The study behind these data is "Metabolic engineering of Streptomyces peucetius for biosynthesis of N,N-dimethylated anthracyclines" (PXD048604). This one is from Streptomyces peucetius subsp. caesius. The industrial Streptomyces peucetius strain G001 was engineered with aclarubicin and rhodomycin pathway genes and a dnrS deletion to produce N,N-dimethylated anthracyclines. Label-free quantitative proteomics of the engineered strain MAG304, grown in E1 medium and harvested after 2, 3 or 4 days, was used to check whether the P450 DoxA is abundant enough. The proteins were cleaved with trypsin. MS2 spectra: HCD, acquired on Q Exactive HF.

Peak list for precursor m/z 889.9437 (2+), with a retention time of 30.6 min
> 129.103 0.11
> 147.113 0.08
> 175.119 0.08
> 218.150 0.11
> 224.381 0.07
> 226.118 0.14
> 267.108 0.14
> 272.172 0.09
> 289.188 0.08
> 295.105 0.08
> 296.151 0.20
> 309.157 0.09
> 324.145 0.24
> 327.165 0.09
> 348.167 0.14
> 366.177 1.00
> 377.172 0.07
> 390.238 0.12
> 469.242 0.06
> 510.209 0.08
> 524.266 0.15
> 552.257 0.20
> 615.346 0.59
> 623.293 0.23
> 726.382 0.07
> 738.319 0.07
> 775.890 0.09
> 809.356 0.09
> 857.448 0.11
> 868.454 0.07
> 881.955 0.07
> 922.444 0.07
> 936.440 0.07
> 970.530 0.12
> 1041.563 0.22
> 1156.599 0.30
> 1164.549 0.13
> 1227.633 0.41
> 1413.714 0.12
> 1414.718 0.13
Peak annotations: 129.10 -> y1-H2O | 147.11 -> y1 | 218.15 -> y2 | 226.12 -> internal QP | 267.11 -> internal EH | 289.19 -> y3 | 296.15 -> internal HW-CO | 309.16 -> internal PQT-H2O | 324.15 -> internal HW | 327.17 -> internal PQT | 348.17 -> b3-H2O | 366.18 -> b3 | 390.24 -> y4 | 469.24 -> internal PQTAA | 510.21 -> internal HWAN[+0.9840] | 552.26 -> b4 | 615.35 -> y6 | 623.29 -> b5 | 726.38 -> y7-NH3 | 738.32 -> b6 | 775.89 -> y14++ | 809.36 -> b7 | 857.45 -> y8 | 922.44 -> b8 | 970.53 -> y9 | 1041.56 -> y10 | 1156.60 -> y11 | 1164.55 -> b10 | 1227.63 -> y12 | 1413.71 -> y13 | 1414.72 -> y13 isotope
Ranked matches:
  VEHWAN[+0.9840]ALNQPQTAAK	high
Modifications: deamidation on N6
Formula: C78H119N23O25
Theoretical neutral mass: 1777.8747 Da
Mass error: -1.1 ppm
Share of listed intensity explained: 88%